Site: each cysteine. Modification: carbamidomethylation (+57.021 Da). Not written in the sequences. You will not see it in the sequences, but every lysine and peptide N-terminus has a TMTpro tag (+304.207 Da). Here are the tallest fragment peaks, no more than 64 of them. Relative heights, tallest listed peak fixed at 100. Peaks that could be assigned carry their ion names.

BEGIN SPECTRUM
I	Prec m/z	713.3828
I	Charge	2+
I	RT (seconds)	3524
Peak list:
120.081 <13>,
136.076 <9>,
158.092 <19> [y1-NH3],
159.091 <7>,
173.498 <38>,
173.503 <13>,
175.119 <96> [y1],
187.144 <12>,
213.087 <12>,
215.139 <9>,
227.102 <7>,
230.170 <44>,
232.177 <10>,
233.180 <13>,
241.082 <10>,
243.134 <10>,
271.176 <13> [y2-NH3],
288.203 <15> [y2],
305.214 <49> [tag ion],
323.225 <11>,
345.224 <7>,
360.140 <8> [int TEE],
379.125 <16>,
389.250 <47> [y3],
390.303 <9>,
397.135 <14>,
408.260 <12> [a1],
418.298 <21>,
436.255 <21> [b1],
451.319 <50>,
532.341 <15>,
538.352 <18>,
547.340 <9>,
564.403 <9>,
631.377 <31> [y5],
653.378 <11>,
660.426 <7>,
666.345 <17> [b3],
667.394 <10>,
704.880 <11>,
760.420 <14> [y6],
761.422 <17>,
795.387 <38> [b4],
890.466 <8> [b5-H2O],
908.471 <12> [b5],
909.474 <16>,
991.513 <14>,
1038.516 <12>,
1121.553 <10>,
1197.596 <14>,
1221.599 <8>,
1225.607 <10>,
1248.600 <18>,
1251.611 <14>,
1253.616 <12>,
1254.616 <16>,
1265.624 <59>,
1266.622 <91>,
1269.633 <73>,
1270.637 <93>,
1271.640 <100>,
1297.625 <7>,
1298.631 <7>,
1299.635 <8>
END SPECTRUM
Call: MTEELETLR
Match probability: 0.99
Modifications: only the fixed ones; Theoretical neutral mass: 1424.7506 Da; Precursor mass error: +0.3 ppm; Share of listed intensity explained: 28%; Cleavages seen: 7 of 8; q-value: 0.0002; Source protein: Serine/threonine-protein kinase MRCK beta (Cdc42bpb, Q7TT49); Residues the ladder does not order: T2-E3

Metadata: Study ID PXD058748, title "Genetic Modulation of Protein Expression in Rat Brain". Species: Rattus norvegicus. Experimental condition: material: whole brain. Protein digestion was performed with trypsin. Fragmentation: HCD; instrument: Orbitrap Fusion.